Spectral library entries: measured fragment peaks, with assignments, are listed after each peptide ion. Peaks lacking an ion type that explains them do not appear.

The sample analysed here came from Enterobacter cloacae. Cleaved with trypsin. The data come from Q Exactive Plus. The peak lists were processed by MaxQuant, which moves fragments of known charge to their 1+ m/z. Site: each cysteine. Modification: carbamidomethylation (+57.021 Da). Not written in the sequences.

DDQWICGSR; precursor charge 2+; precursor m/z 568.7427
  84.05 = 16 "immonium Q-NH3"
  86.10 = 100 "immonium L/I"
  88.04 = 10 "a1"
  101.07 = 42 "immonium Q"
  159.09 = 10 "immonium W"
  175.12 = 18 "y1"
  203.07 = 9 "a2"
  231.06 = 23 "b2"
  319.17 = 24 "y3"
  359.12 = 28 "b3"
  462.18 = 6 "y4-NH3"
  479.20 = 66 "y4"
  545.20 = 9 "b4"
  592.29 = 75 "y5"
  778.37 = 70 "y6"
  888.41 = 16 "y7-H2O"
  889.40 = 10 "y7-NH3"
  906.42 = 6 "y7"
Certainty: 0.99

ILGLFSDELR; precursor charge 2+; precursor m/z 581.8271
  84.05 = 1 "immonium E-H2O"
  86.10 = 100 "immonium L/I"
  120.08 = 10 "immonium F"
  143.12 = 4 "LG-CO internal"
  158.09 = 1 "y1-NH3"
  171.11 = 3 "LG internal"
  175.12 = 7 "y1"
  199.18 = 51 "a2"
  227.18 = 18 "b2"
  284.20 = 26 "b3"
  288.20 = 9 "y2"
  318.18 = 2 "GLF internal"
  417.25 = 9 "y3"
  431.27 = 1 "LGLF internal"
  532.27 = 3 "y4"
  619.31 = 19 "y5"
  749.35 = 1 "y6-NH3"
  766.37 = 46 "y6"
  879.46 = 9 "y7"
  918.47 = 1 "y8-H2O"
  919.46 = 2 "y8-NH3"
  936.48 = 100 "y8"
  1049.56 = 18 "y9"
Certainty: 0.99

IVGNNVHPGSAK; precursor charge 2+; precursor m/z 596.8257
  84.08 = 16 "immonium K-NH3"
  86.10 = 70 "immonium L/I"
  110.07 = 12 "immonium H"
  129.10 = 19 "y1-H2O"
  130.09 = 6 "y1-NH3"
  147.11 = 9 "y1"
  172.07 = 5 "GN internal"
  185.17 = 91 "a2"
  213.16 = 24 "b2"
  286.12 = 4 "GNN internal"
  385.18 = 6 "VGNN internal"
  441.25 = 6 "y5-H2O"
  459.26 = 81 "y5"
  482.24 = 8 "y10-NH3²⁺"
  578.31 = 8 "y6-H2O"
  588.32 = 8 "parent-NH3²⁺"
  695.38 = 10 "y7"
  734.40 = 5 "b7"
  809.43 = 12 "y8"
  923.47 = 11 "y9"
  962.48 = 4 "y10-H2O"
  963.47 = 18 "y10-NH3"
  980.49 = 100 "y10"
  1062.54 = 10 "y11-NH3"
  1079.56 = 35 "y11"
Certainty: 0.99